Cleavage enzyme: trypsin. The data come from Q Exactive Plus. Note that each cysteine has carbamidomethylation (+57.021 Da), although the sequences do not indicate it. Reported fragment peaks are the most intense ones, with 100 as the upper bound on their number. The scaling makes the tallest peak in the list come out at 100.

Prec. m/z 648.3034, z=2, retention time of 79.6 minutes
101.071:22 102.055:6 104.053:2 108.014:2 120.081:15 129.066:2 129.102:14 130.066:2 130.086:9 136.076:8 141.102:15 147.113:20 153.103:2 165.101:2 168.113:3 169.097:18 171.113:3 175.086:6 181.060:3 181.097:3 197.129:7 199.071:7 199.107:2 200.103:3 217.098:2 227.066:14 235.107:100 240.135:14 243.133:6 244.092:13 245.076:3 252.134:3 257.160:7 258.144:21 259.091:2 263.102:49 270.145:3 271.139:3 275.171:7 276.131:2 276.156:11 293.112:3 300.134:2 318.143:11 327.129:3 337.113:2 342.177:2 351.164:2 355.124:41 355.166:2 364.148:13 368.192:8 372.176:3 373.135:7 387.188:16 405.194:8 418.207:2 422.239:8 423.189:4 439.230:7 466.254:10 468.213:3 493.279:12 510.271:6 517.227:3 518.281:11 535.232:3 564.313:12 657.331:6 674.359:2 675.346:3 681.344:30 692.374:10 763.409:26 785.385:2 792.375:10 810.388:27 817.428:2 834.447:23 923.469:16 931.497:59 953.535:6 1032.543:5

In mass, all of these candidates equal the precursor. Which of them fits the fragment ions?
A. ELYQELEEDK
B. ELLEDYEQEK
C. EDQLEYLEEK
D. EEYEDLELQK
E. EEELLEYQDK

Final answer: C, EDQLEYLEEK.

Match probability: 0.99
Fragment matches:
immonium Q 101.071
a1 102.055
y1-H2O 129.102
y1-NH3 130.086
immonium Y 136.076
y1 147.113
b2-H2O 227.066
b2 245.076
y2-H2O 258.144
y2 276.156
b3-H2O 355.124
internal LEE 372.176
b3 373.135
y3-H2O 387.188
y3 405.194
b4-H2O 468.213
y4 518.281
y5 681.344
y6-H2O 792.375
y6 810.388
y7 923.469
Looks chimeric with: DFTPAAQAAFQK (2+), giving b2 263.102, y2 275.171, b3 364.148, y3 422.239, y4 493.279, y5 564.313, y6 692.374, y7 763.409, y8 834.447, y9 931.497, y10 1032.543